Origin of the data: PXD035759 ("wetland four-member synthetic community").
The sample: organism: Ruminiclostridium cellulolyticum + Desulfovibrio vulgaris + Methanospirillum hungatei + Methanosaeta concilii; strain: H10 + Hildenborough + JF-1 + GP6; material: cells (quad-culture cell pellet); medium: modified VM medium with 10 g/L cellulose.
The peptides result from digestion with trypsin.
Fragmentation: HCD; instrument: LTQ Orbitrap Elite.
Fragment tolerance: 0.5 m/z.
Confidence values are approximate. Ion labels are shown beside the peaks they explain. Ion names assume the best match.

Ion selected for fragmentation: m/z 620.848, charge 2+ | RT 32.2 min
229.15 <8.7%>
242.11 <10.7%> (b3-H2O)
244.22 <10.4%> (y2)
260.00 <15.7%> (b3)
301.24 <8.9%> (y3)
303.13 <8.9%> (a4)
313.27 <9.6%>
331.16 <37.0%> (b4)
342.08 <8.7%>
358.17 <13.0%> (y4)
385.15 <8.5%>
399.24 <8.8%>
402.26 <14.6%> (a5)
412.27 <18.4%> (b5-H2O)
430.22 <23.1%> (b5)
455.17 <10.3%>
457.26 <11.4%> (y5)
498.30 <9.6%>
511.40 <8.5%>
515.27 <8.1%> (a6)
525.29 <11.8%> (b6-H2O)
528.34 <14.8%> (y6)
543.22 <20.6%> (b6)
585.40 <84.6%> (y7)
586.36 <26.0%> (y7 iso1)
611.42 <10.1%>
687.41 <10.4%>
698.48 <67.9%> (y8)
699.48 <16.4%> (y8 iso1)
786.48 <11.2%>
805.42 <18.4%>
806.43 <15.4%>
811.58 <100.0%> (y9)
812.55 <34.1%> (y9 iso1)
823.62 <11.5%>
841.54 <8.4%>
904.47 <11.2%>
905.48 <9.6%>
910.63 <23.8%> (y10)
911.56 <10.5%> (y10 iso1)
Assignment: GSDAVLLGAVGGPK [very high]
PTMs: none
Molecular formula: C54H93N15O18
Calculated monoisotopic mass: 1239.6823 Da
Protein: 3-isopropylmalate dehydrogenase (leuB, B8I4G2)
Location: 65-78
Taxon: Ruminiclostridium cellulolyticum
Neutral mass: 1239.681 Da